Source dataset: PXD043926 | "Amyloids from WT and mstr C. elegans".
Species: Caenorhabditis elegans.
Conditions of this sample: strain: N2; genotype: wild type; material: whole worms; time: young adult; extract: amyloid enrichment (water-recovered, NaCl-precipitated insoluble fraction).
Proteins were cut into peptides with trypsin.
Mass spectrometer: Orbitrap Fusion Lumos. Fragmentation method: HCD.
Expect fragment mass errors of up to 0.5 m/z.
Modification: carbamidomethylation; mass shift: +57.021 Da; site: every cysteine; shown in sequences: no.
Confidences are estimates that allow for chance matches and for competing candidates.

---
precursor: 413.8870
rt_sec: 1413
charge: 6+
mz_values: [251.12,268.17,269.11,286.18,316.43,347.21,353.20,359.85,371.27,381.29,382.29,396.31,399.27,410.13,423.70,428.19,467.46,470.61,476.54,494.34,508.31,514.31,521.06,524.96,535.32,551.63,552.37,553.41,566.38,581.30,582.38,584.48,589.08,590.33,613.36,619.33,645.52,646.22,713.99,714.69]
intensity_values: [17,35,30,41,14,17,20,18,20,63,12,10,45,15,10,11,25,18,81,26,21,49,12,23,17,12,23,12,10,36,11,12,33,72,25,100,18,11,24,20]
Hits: {"ERLPGASDIIHIKDSAGHSFATR": "very high"}
Formula: C107H172N34O34 | Calculated mass: 2477.2775 Da | Explained intensity: 73% | Backbone bonds with an ion: 15 of 22 | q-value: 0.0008 | Protein's organism: Caenorhabditis elegans | Measured neutral mass: 2477.278 Da | Residues whose order the peaks leave open: E1-R2, P4-A6, D8-I9, A16-G17, A21-R23
Fragment annotation:
mz,ion
347.21,y3
494.34,y4
581.30,y5
359.85,y6^2
423.70,y8^2
467.46,y9^2
524.96,y10^2
589.08,y11^2
645.52,y12^2
713.99,y13^2
476.54,y13^3
514.31,y14^3
590.33,y16^3
619.33,y17^3
286.18,b2
399.27,b3
268.17,b2-H2O
381.29,b3-H2O
535.32,b5-H2O
371.27,a3
382.29,b3-H2O M+1
582.38,y5 M+1